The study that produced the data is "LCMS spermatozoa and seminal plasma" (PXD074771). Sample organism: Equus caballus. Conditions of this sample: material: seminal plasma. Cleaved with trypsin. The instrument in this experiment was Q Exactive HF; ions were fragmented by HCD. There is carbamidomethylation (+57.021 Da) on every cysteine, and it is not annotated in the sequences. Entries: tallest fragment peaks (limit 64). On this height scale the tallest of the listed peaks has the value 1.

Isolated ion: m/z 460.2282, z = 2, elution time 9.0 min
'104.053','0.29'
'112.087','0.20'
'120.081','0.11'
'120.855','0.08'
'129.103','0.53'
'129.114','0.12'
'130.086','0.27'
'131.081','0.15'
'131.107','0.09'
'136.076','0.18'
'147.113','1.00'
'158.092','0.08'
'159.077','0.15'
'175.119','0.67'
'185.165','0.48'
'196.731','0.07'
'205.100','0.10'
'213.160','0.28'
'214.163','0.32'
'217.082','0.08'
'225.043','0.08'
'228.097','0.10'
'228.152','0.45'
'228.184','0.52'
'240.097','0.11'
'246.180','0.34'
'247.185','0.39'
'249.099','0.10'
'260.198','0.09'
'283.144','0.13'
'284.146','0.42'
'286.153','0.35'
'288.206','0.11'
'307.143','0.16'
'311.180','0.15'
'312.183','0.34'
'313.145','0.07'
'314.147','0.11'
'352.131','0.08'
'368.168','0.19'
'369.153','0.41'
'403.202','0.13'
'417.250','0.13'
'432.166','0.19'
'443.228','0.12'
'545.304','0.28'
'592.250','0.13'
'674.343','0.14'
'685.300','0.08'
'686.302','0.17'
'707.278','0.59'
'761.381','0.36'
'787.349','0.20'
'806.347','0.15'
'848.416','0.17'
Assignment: ASSEQELR, 99%
Mods: none; Mass error: +1.3 ppm; Explained intensity: 21%; Bonds covered: 7 of 7; Protein match: Endophilin-B1 (K9K3V2); Taxon: Equus caballus; Measured neutral mass: 918.442 Da; Order not fixed by the main ion series: none
Identified fragments: imm(R-NH3) = 112.087, imm(R) = 129.114, a2 = 131.081, y1-NH3 = 158.092, b2 = 159.077, y1 = 175.119, b3-H2O = 228.097, y2 = 288.206, y3 = 417.250, y4 = 545.304, y5 = 674.343, y6 = 761.381, y7 = 848.416